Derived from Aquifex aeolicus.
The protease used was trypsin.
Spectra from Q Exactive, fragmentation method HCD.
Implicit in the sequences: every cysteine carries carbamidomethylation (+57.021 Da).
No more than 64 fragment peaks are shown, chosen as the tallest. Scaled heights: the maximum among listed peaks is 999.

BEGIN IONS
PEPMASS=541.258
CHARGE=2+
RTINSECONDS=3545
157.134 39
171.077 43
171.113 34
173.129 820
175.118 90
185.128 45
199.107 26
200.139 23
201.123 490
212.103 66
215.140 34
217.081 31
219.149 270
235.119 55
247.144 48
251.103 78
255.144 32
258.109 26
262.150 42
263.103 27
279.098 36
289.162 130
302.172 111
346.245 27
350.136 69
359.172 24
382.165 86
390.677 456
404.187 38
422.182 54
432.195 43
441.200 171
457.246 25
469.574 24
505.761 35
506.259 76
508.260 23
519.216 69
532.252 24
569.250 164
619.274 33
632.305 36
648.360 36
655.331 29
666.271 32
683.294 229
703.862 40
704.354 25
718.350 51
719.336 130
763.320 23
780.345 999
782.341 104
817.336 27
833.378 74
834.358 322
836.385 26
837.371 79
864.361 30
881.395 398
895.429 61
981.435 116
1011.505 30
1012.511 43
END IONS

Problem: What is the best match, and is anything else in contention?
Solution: {"SITPNFCSR": "near certain"}

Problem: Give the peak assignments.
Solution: 171.113 -> internal TP-CO | 173.129 -> a2 | 175.118 -> y1 | 199.107 -> internal TP | 201.123 -> b2 | 212.103 -> internal PN | 215.140 -> internal IT | 262.150 -> y2 | 302.172 -> b3 | 359.172 -> internal PNF | 382.165 -> y6-NH3++ | 390.677 -> y6++ | 422.182 -> y3 | 432.195 -> y7-H2O++ | 441.200 -> y7++ | 532.252 -> p-H2O++ | 569.250 -> y4 | 666.271 -> y5-NH3 | 683.294 -> y5 | 763.320 -> y6-NH3 | 780.345 -> y6 | 864.361 -> y7-NH3 | 881.395 -> y7

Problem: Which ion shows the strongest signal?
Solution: m/z 780.345 represents y6, namely the last 6 residues (PNFCSR), charge 1+.

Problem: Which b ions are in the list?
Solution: b2 and b3.

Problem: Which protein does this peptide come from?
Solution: Glycogen phosphorylase (glgP, O66932), residues 665 to 673.